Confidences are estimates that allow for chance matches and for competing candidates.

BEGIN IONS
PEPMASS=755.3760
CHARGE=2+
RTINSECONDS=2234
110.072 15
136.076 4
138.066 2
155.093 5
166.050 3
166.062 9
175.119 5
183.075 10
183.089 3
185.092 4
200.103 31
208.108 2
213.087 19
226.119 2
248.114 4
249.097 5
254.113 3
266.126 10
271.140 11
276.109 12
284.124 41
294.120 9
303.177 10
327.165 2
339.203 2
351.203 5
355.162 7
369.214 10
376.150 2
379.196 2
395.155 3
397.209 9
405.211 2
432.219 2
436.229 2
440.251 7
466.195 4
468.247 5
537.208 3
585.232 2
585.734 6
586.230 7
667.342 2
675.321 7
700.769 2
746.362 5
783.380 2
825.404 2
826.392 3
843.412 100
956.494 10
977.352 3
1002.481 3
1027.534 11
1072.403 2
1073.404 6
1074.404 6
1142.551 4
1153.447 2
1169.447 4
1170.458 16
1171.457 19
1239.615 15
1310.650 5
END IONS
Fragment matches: 175.119 is y1, 183.075 is b2-17, 185.092 is internal PD-28, 200.103 is b2, 213.087 is internal PD, 226.119 is internal PAG, 254.113 is b3-17, 271.140 is b3, 284.124 is internal APD, 303.177 is y2, 339.203 is internal LPAG, 355.162 is internal APDA, 397.209 is internal PDAL, 432.219 is y3, 466.195 is b5-17, 667.342 is b7, 675.321 is y5, 746.362 is y6, 825.404 is y7-18, 826.392 is y7-17, 843.412 is y7, 956.494 is y8, 1027.534 is y9, 1142.551 is y10, 1239.615 is y11, 1310.650 is y12
Call: AQAPDALPAGWEQR, probability 99%
PTMs: none | Chemical formula: C66H100N20O21 | Calculated monoisotopic mass: 1508.7372 Da | Mass error: +0.2 ppm | Intensity explained: 61% | Backbone bonds with an ion: 11 of 13 | Stretches of unproven order: A1-Q2, G10-W11

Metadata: The sample was taken from Homo sapiens. The peptide ions were fragmented by HCD.